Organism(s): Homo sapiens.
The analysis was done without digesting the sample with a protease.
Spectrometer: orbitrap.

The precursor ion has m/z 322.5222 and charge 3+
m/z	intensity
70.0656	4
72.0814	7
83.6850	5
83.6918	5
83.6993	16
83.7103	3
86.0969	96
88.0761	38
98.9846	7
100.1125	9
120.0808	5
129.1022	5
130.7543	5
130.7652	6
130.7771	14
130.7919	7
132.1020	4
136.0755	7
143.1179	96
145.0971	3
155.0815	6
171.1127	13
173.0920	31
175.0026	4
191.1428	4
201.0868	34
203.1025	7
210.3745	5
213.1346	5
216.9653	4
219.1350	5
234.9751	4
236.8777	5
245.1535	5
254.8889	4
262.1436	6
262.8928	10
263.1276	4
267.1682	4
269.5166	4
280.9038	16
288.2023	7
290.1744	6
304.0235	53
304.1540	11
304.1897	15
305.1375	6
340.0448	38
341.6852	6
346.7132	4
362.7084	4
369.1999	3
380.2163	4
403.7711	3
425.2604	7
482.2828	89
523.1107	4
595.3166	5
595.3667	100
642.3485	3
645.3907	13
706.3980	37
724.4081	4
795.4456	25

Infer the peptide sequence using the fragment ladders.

Precursor record: m/z 322.5222 | charge 3+ | neutral mass 964.545 Da.

y ladder as read from the C-terminus, with water plus a proton (19.018) as the base:
y1 132.1020: +113.0842 = L/I
y2 288.2023: +156.1003 = R
y3 425.2604: +137.0581 = H
y4 482.2828: +57.0224 = G
y5 595.3667: +113.0839 = L/I
y6 724.4081: +129.0414 = E
y7 795.4456: +71.0375 = A
MH+ exceeds the last y ion by 170.11, corresponding to a mass that would fit A + V, or G + L/I

So far the sequence reads {170.11}AELGHRL, with masses in place of the unread parts. L is written for L/I.

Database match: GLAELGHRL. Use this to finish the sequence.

GL weighs 170.106, for the gap of 170.11.
The whole peptide comes to 964.545 Da, against 964.545 measured.

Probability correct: 99%
Marked peaks:
| m/z | ion |
|---|---|
| 595.37 | y5 |
| 143.12 | a2 |
| 86.10 | imm. L/I |
| 482.28 | y4 |
| 706.40 | y6-H2O |
| 201.09 | internal-AE |
| 173.09 | internal-AE-CO |
| 795.45 | y7 |
| 171.11 | b2 |
| 288.20 | y2 |
| 425.26 | y3 |
| 213.13 | y3²⁺ |
| 132.10 | y1 |
| 362.71 | y6²⁺ |
| 724.41 | y6 |